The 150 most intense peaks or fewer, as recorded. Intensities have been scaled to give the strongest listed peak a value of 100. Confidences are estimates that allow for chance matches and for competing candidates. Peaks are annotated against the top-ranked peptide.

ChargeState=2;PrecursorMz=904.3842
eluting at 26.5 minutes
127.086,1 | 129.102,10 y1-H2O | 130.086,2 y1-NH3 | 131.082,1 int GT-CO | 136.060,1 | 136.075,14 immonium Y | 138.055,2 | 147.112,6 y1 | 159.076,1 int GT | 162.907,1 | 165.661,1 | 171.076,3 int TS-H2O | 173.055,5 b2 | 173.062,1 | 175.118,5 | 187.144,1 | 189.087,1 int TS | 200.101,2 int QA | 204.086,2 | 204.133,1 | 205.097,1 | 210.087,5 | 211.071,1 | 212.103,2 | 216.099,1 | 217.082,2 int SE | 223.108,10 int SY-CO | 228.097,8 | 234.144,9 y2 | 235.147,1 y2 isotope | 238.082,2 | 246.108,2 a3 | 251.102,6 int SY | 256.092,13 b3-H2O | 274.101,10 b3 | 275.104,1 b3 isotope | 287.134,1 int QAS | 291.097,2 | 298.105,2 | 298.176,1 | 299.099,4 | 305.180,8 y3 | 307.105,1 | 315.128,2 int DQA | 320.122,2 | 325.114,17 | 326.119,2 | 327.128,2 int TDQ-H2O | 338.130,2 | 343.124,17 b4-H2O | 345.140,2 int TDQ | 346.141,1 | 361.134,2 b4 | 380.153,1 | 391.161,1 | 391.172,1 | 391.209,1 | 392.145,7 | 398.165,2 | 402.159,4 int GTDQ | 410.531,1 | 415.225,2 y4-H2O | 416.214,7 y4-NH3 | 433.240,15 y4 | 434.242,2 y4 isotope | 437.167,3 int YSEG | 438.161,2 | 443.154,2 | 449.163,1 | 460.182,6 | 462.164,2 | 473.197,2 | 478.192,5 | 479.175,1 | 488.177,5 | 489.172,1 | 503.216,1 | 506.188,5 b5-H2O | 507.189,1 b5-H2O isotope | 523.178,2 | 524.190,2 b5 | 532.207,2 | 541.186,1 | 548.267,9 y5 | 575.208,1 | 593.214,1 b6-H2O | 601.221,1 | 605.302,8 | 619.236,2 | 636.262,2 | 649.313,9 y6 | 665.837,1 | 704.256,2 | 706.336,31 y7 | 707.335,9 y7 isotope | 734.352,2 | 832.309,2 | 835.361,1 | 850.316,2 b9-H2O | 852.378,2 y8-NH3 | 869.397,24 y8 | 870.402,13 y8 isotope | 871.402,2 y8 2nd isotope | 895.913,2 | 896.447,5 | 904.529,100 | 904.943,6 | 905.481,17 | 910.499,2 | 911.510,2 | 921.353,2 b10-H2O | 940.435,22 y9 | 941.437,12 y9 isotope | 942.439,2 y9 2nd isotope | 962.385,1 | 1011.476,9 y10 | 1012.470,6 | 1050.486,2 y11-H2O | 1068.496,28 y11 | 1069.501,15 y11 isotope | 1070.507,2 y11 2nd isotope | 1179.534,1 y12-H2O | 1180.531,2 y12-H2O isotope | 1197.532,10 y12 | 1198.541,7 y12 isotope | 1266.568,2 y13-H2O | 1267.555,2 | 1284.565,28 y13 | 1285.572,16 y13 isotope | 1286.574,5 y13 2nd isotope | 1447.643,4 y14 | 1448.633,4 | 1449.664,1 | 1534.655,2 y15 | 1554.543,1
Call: DGTSYSEGAAYGTDQASK [0.99]
Modified residues: none; Precursor error: -0.3 ppm; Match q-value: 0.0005; Source protein: Uncharacterized protein (PTTT1_LOCUS10776, A0A8J9S4S7); Residues: 42-59; Neutral mass: 1806.754 Da; Cleavage: one end was not made by the enzyme

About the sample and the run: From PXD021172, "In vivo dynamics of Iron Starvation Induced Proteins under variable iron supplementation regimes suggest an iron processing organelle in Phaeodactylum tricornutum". Sample organism: Phaeodactylum tricornutum. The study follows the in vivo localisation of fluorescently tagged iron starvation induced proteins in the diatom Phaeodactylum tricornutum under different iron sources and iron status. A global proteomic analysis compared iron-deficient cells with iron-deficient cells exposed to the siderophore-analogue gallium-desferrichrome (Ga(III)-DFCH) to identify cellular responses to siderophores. The sample: material: cells. Proteolytic enzyme: trypsin. Instrument = Q Exactive Plus.